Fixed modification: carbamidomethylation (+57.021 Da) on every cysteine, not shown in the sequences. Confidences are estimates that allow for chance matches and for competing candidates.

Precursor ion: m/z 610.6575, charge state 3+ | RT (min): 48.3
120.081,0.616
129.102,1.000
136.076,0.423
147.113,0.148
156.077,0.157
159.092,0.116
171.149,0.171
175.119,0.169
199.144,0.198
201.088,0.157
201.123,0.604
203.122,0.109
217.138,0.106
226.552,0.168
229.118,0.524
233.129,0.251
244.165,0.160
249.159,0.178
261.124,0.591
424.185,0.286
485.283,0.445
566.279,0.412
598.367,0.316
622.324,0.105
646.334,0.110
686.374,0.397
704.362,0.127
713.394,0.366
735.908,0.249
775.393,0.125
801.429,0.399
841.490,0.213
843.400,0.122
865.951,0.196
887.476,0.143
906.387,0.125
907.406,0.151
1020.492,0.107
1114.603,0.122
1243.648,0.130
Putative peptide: VEMVKECLKDIPNVR
Conf.: 75%
Other possibilities: VEMVKECLKDLPNVR, probability 25%
Identified fragments for the first candidate: [(175.119, "y1"), (201.123, "a2"), (229.118, "b2"), (485.283, "y4"), (598.367, "y5"), (622.324, "y10++"), (686.374, "y11++"), (713.394, "y6"), (735.908, "y12++"), (801.429, "y13++"), (841.490, "y7"), (865.951, "y14++"), (1114.603, "y9"), (1243.648, "y10")]

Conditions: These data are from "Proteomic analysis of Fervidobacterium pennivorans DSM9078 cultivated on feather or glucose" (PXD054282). Sample origin: Fervidobacterium pennivorans DSM 9078. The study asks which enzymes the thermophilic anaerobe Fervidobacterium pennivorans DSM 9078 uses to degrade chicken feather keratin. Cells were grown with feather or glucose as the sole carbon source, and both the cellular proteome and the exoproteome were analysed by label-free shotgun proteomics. Sample conditions: strain: DSM 9078; genome: CP003260. Digest: trypsin. Run on Orbitrap Exploris 480.